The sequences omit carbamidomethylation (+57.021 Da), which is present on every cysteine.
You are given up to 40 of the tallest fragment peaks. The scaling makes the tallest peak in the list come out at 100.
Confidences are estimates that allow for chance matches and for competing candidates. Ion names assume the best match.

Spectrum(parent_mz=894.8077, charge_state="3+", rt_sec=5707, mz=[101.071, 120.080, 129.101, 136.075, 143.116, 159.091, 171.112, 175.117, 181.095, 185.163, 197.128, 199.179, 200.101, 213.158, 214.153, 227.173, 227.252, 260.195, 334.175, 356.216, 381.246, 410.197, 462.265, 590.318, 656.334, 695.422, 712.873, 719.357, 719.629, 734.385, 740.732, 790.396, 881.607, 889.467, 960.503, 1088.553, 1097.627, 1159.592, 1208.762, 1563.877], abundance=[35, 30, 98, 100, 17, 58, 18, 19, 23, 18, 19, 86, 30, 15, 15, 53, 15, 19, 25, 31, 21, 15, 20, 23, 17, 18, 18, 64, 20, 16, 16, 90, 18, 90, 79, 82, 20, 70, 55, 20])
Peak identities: 175.117 y1, 462.265 y4, 590.318 y5, 719.357 y6, 790.396 y7, 889.467 y8, 960.503 y9, 1088.553 y10, 1159.592 y11, 227.173 b2, 356.216 b3, 656.334 b12²⁺, 712.873 b13²⁺, 199.179 a2, 143.116 internal-VA-CO, 171.112 internal-VA, 185.163 internal-LV-CO, 200.101 internal-AQ, 213.158 internal-LV, 101.071 Imm-Q
First choice: ILEVKSPETDAQLVAQAVAEQLSSR 99%
Calculated monoisotopic mass: 2681.4236 Da
Mass error: -8.3 ppm
Explained intensity: 58%
Species: Streptomyces coelicolor
Observed mass: 2681.401 Da
Residues the ladder does not order: V4-Q12, L22-S24

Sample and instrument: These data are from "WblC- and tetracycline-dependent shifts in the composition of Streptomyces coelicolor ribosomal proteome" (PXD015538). Biological source: Streptomyces coelicolor A3(2). Conditions of this sample: strain: A3(2); material: 70S ribosome fraction; genotype: wild type; treatment: untreated. The proteins were cleaved with trypsin. For these measurements the instrument was Q Exactive and fragmentation was done by HCD.